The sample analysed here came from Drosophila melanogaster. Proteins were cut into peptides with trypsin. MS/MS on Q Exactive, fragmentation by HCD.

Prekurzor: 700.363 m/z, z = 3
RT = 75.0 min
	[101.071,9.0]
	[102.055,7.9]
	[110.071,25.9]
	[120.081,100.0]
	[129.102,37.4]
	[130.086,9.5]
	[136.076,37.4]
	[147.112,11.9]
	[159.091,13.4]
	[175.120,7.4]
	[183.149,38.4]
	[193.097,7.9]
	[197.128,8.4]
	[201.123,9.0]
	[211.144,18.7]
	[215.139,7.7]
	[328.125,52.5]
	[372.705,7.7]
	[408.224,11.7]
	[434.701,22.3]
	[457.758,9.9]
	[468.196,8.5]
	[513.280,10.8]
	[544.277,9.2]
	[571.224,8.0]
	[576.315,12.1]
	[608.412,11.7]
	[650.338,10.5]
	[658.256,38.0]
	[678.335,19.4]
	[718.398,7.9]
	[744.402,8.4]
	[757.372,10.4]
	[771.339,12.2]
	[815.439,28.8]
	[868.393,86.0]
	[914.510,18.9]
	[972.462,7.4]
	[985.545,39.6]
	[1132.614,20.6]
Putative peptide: KIGYNPAAVAFVPISGWHGD 0.99
Modifications: none
Elemental formula: C99H143N25O26
Calculated monoisotopic mass: 2098.0636 Da
Protein: Elongation factor 1-alpha 1 (eEF1alpha1, P08736)
Residues whose order the peaks leave open: K1-N5, P6-A7, G16-W17, H18-D20
Assigned peaks: 120.081 (Imm-F), 868.393 (y8), 328.125 (y3), 985.545 (b10), 183.149 (int. PI-28), 658.256 (y6), 136.076 (Imm-Y), 815.439 (b8), 110.071 (Imm-H), 434.701 (y8^2), 1132.614 (b11), 678.335 (y13^2), 914.510 (b9), 211.144 (int. PI), 159.091 (Imm-W), 771.339 (y7), 576.315 (b5), 408.224 (b8^2), 457.758 (b9^2), 201.123 (int. IS), 468.196 (int. SGWH), 197.128 (int. VP), 744.402 (b7), 571.224 (y5), 372.705 (b7^2)